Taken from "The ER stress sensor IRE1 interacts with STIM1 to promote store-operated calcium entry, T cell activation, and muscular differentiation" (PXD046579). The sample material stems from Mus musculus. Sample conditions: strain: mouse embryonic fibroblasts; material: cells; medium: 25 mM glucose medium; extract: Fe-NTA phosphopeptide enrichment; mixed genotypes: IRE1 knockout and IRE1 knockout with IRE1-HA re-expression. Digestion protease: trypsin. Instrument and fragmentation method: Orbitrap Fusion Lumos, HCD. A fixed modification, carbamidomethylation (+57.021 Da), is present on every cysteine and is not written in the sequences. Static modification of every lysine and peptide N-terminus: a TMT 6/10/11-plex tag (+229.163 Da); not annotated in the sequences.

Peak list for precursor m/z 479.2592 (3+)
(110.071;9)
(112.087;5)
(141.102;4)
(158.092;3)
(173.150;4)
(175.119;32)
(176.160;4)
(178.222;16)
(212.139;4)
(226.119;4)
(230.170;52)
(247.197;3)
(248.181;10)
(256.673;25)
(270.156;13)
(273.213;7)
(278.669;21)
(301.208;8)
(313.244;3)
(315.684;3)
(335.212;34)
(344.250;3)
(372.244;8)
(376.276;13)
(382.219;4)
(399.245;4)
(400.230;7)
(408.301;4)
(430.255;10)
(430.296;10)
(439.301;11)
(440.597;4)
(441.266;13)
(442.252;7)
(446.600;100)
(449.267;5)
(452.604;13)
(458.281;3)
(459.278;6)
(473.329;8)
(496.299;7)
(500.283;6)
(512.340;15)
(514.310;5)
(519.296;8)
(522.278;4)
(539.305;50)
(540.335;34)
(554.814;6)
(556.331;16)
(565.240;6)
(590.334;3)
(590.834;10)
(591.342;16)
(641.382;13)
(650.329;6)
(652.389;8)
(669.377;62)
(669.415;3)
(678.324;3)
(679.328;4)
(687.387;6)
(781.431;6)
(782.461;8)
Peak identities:
175.12: y1 +R
459.28: y3 +QR
556.33: y4 +P
278.67: y4^2+
669.42: y5 +L
335.21: y5^2+
449.27: y7^2+ +VE
301.21: b1 +A
372.24: b2 +A
158.09: y1-NH3
442.25: y3-NH3
539.31: y4-NH3
270.16: y4-NH3^2+
652.39: y5-NH3
781.43: y6-NH3
519.30: y9-H3PO4^2+
441.27: b3-H3PO4
540.34: b4-H3PO4
669.38: b5-H3PO4
782.46: b6-H3PO4
273.21: a1
344.25: a2
446.60: prec-H3PO4^3+
226.12: internal-PQ
382.22: internal-PQR
112.09: imm(R-NH3)
230.17: intact tag
Peptide candidates:
1) AAS(+79.97)VELPQRR, 99%
Elemental formula: C55[13C]4H104N18[15N]O20P
Mass error: +0.7 ppm
Organism: Mus musculus